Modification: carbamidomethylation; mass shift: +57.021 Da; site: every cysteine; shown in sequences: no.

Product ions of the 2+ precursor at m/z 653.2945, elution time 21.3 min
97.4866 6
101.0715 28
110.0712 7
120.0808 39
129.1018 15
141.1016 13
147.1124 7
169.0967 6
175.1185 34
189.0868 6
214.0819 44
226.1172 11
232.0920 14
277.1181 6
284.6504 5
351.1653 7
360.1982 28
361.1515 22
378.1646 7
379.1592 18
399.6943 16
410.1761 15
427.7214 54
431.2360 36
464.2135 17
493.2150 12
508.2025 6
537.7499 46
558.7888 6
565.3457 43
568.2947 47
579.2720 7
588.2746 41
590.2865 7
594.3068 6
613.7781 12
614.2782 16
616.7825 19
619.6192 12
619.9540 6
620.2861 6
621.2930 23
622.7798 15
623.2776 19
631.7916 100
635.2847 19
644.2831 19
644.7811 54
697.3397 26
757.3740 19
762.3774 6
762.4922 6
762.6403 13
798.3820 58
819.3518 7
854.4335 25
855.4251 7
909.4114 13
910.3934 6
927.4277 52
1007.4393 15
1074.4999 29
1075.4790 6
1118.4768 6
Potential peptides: {"[+43.0058]-STFETEHAGQR": 0.99}
Modified residues: carbamylation on the N-terminus; Calculated monoisotopic mass: 1304.5745 Da; Error: -0.1 ppm; From protein: YLP motif-containing protein 1 (YLPM1, P49750); Position in protein: 1673-1683; Species: Homo sapiens; Observed mass: 1304.574 Da; Order not shown by the fragments: G9-Q10
Peak identities:
101.0715  imm(Q)
110.0712  imm(H)
120.0808  imm(F)
175.1185  y1+
214.0819  b2-H2O+
232.0920  b2+
277.1181  int. FE
284.6504  y5++
351.1653  a3+
360.1982  y3+
361.1515  b3-H2O+
378.1646  int. TFE
379.1592  b3+
399.6943  y7++
431.2360  y4+
464.2135  y8++
508.2025  b4+
537.7499  y9++
568.2947  y5+
579.2720  y10-H2O++
588.2746  y10++
644.2831  prec-H2O++
644.7811  prec-NH3++
697.3397  y6+
798.3820  y7+
909.4114  y8-H2O+
910.3934  y8-NH3+
927.4277  y8+
1074.4999  y9+

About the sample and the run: Species of origin: Homo sapiens. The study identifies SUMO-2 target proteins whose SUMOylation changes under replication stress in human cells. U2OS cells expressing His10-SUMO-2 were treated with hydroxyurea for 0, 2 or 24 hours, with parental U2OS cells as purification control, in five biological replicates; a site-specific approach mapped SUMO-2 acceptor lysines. Sample details: strain: U2OS; treatment: hydroxyurea; time: 24 h; extract: His10-SUMO-2 conjugate purification (denaturing). Enzyme: trypsin. Dissociation method: HCD.